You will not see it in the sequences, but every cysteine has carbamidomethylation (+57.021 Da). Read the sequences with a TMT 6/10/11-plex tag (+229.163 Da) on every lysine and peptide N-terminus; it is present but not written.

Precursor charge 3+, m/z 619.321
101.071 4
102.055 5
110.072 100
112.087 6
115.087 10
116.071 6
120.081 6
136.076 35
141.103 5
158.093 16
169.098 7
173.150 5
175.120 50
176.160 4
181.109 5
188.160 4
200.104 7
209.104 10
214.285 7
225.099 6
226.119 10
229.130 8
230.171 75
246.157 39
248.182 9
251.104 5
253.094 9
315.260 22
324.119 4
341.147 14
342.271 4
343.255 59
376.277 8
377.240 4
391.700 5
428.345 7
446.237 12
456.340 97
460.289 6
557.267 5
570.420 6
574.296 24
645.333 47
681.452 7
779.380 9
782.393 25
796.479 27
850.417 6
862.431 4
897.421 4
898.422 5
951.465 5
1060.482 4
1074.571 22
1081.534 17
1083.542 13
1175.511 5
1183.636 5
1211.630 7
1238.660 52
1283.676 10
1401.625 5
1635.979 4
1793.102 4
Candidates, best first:
* ILPQDYDHAQAEAR [0.99]
Modified residues: only the fixed ones
Molecular formula: C78[13C]4H127N22[15N]O26
Calculated mass: 1854.9427 Da
Matched intensity: 77%
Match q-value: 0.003
Species: Homo sapiens
Neutral mass: 1854.941 Da
Residues whose order the peaks leave open: P3-Q4, A11-E12
Fragment ions:
101.071 4 Q immonium
102.055 5 E immonium
110.072 100 H immonium
112.087 6 R-NH3 immonium
115.087 10 n/a
116.071 6 n/a
120.081 6 n/a
136.076 35 Y immonium
141.103 5 n/a
158.093 16 y1-NH3
169.098 7 n/a
173.150 5 n/a
175.120 50 y1
176.160 4 n/a
181.109 5 int HA-CO
188.160 4 n/a
200.104 7 int AQ
209.104 10 int HA
214.285 7 n/a
225.099 6 int DH-CO
226.119 10 int PQ
229.130 8 y2-NH3
230.171 75 whole tag
246.157 39 y2
248.182 9 n/a
251.104 5 n/a
253.094 9 int DH
315.260 22 a1
324.119 4 n/a
341.147 14 int PQD
342.271 4 n/a
343.255 59 b1
376.277 8 n/a
377.240 4 n/a
391.700 5 y7++
428.345 7 a2
446.237 12 y4
456.340 97 b2
460.289 6 n/a
557.267 5 y5-NH3
570.420 6 n/a
574.296 24 y5
645.333 47 y6
681.452 7 b4
779.380 9 n/a
782.393 25 y7
796.479 27 b5
850.417 6 n/a
862.431 4 n/a
897.421 4 y8
898.422 5 n/a
951.465 5 n/a
1060.482 4 y9
1074.571 22 b7
1081.534 17 n/a
1083.542 13 n/a
1175.511 5 y10
1183.636 5 a8
1211.630 7 b8
1238.660 52 n/a
1283.676 10 n/a
1401.625 5 n/a
1635.979 4 n/a
1793.102 4 n/a

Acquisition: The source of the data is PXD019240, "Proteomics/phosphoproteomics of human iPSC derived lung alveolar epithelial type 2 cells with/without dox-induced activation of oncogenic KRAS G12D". Biological source: Homo sapiens. Sample conditions: strain: iPSC line with NKX2-1 GFP and SFTPC tdTomato reporters; material: iPSC-derived alveolar epithelial type 2 cells; genotype: doxycycline-inducible KRAS G12D in AAVS1; extract: whole proteome; tmt mix: doxycycline vs vehicle. Protease for the digest: trypsin. Mass spectrometer used: Q Exactive HF-X. Note that fragments of known charge are reported as if singly charged.